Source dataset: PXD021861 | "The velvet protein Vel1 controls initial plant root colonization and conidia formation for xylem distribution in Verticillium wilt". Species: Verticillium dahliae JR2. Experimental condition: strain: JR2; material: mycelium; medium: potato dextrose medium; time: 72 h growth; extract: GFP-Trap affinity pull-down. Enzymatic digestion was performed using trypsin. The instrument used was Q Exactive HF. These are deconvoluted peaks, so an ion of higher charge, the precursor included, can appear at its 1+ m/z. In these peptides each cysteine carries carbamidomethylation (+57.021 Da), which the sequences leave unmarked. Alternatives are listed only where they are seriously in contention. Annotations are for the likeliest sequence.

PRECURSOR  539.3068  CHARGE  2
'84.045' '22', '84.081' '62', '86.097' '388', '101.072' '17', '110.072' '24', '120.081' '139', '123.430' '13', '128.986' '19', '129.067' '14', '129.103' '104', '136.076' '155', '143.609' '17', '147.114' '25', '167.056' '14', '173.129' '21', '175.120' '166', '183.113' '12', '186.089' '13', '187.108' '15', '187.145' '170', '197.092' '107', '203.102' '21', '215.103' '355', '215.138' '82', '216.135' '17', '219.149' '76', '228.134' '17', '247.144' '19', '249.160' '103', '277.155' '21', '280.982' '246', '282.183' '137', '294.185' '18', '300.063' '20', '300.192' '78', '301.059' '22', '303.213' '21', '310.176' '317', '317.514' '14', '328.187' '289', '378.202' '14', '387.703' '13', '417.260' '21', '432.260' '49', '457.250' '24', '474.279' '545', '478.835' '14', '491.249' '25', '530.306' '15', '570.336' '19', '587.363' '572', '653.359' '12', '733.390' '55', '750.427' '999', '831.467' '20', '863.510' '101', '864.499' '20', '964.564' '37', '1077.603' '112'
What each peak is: 175.120: y1; 303.213: y2; 417.260: y3; 474.279: y4; 587.363: y5; 294.185: y5(2+); 750.427: y6; 863.510: y7; 432.260: y7(2+); 964.564: y8; 215.103: b2; 328.187: b3; 491.249: b4; 457.250: y4-NH3; 570.336: y5-NH3; 197.092: b2-H2O; 310.176: b3-H2O; 187.108: a2; 300.192: a3; 530.306: precursor-H2O(2+); 1077.603: precursor; 187.145: int(TL-CO); 215.138: int(TL); 249.160: int(LY-CO); 277.155: int(LY); 378.202: int(TLY); 84.081: immonium K-NH3; 86.097: immonium L/I; 136.076: immonium Y
Match: (ac)-ATLYIGNKR
Estimated probability: 0.99
Mods: acetylation on the N-terminus | Chemical formula: C48H80N14O14 | Calculated monoisotopic mass: 1076.5978 Da | Cleavages seen: 8 of 8 | Protein match: GST N-terminal domain-containing protein (BJF96_g5216, A0A2J8FPP6) | Location: 2-10 | Organism: Verticillium dahliae | Precursor neutral mass: 1076.599 Da | Order not shown by the fragments: none